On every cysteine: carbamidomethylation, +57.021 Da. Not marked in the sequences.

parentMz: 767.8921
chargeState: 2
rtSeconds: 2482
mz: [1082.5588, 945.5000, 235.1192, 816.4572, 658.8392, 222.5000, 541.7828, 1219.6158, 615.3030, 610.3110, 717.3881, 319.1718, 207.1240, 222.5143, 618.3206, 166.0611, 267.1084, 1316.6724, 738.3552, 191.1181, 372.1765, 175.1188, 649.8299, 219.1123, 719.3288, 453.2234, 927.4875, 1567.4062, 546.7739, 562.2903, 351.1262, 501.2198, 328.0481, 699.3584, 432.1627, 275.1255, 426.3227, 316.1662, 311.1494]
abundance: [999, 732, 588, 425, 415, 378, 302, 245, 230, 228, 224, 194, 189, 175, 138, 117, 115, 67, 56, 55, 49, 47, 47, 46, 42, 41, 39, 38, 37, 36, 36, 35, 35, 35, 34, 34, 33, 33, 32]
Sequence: AFPHHEVVGIEGSR - 99%
PTMs: none
Chemical formula: C68H103N21O20
Bond coverage: 9 of 13
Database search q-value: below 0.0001
From protein: Agmatine deiminase (KK1_002990, A0A151SPM6)
Position in protein: 343-356
Precursor neutral mass: 1533.770 Da
What each peak is:
- 175.1188: y1
- 319.1718: y3
- 618.3206: y6
- 717.3881: y7
- 816.4572: y8
- 945.5000: y9
- 1082.5588: y10
- 541.7828: y10++
- 1219.6158: y11
- 610.3110: y11++
- 1316.6724: y12
- 658.8392: y12++
- 219.1123: b2
- 316.1662: b3
- 453.2234: b4
- 719.3288: b6
- 927.4875: y9-H2O
- 649.8299: y12-H2O++
- 191.1181: a2
- 207.1240: internal PH-CO
- 235.1192: internal PH
- 267.1084: internal HE
- 275.1255: internal HH
- 372.1765: internal PHH
- 501.2198: internal PHHE
- 699.3584: internal PHHEVV

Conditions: Sample from Cajanus cajan. Sample details: material: leaf. Protease for the digest: trypsin. Mass spectrometer used: Q Exactive HF.